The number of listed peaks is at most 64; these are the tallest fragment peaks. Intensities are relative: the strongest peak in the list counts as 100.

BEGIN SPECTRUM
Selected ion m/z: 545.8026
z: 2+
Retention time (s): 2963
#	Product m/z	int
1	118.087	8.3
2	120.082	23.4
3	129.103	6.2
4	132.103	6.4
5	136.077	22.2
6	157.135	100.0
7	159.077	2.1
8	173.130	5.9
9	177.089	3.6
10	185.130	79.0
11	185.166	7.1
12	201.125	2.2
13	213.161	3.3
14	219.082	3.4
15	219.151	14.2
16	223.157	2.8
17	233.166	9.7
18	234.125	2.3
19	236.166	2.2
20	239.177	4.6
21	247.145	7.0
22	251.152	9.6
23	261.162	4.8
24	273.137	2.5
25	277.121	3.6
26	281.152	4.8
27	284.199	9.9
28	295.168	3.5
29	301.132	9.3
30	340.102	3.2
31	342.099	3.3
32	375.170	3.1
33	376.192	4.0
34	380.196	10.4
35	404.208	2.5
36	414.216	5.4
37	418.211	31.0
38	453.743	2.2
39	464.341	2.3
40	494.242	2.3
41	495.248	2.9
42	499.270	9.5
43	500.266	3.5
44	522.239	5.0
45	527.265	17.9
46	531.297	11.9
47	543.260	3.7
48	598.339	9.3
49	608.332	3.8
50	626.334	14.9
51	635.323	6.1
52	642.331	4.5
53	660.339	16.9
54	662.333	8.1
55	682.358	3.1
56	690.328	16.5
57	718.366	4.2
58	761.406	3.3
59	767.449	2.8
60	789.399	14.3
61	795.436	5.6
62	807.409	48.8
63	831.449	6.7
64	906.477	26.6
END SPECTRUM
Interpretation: ALVFELHYV (prob. 99%)
Modified residues: none; Theoretical neutral mass: 1089.5859 Da; Error: +4.4 ppm; Intensity explained: 74%; Protein: WD repeat- and FYVE domain-containing protein 4 (WDFY4, Q6ZS81); Measured neutral mass: 1089.591 Da
Identified fragments:
  118.087 y1
  281.152 y2
  418.211 y3
  531.297 y4
  660.339 y5
  807.409 y6
  404.208 y6++
  906.477 y7
  453.743 y7++
  185.130 b2
  284.199 b3
  642.331 y5-H2O
  789.399 y6-H2O
  157.135 a2
  185.166 internal-LV-CO
  213.161 internal-LV
  219.151 internal-VF-CO
  223.157 internal-LH-CO
  247.145 internal-VF
  251.152 internal-LH
  273.137 internal-HY-CO
  277.121 internal-FE
  301.132 internal-HY
  376.192 internal-VFE
  380.196 internal-ELH
  414.216 internal-LHY
  527.265 internal-FELH
  543.260 internal-ELHY
  120.082 Imm-F
  136.077 Imm-Y

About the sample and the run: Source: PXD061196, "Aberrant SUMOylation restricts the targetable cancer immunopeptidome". The specimen is from Homo sapiens. The study asks how aberrant SUMOylation shapes the HLA class-I immunopeptidome of lymphoma and other cancer cells. A panel of lymphoma cell lines was profiled by HLA-I ligandomics, and selected lines were treated with the SUMOylation inhibitor subasumstat (TAK-981), IFN-gamma or both. This deposit holds a single HLA class-I ligand run from one untreated panel cell line. Cells lysed in 1% CHAPS; HLA-A/B/C complexes immunopurified with W6/32 antibody, peptides eluted with 1% TFA, C18 desalted; nano-LC-MS/MS data-dependent acquisition on Orbitrap, unspecific Byonic search with netMHCpan binding assignment. Conditions of this sample: strain: Karpas-1106P; material: cells (cell line); health: primary mediastinal large B-cell lymphoma; extract: HLA class-I bound peptides (W6/32 immunopurification). No protease was used to prepare these peptides. Fragmentation: HCD; instrument: Q Exactive.